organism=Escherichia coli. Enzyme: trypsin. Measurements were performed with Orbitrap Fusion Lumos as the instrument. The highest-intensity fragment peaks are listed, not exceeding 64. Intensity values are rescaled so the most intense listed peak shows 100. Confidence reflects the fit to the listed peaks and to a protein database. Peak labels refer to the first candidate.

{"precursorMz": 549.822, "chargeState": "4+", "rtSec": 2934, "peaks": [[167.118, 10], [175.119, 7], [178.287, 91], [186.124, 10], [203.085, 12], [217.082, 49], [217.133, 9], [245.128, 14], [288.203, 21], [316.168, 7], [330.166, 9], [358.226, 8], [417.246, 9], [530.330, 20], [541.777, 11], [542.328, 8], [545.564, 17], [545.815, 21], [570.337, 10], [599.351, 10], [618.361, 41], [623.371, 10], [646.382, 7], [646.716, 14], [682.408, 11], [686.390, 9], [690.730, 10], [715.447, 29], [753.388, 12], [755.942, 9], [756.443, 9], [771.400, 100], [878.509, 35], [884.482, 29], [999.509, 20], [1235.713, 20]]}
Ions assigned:
m/z 175.119: y1
m/z 288.203: y2
m/z 417.246: y3
m/z 530.330: y4
m/z 715.447: y6
m/z 358.226: y6^2+
m/z 878.509: y7
m/z 1235.713: y10
m/z 618.361: y10^2+
m/z 682.408: y11^2+
m/z 755.942: y12^2+
m/z 646.382: y16^3+
m/z 686.390: b6
m/z 545.564: prec-NH3^4+
m/z 316.168: internal-MAL
m/z 545.815: prec-NH3^4+ iso1
m/z 646.716: y16^3+ iso1
m/z 756.443: y12^2+ iso1
Top candidate: KMALELFKPFIYGKLELR (0.99)
Modifications: none
Formula: C106H170N24O24S
Monoisotopic mass: 2195.2541 Da
Matched intensity: 41%
Cleavages seen: 10 of 17
Protein's organism: Escherichia coli
Observed mass: 2195.259 Da
Order not fixed by the main ion series: K1-M2, A3-L6, P9-I11, G13-K14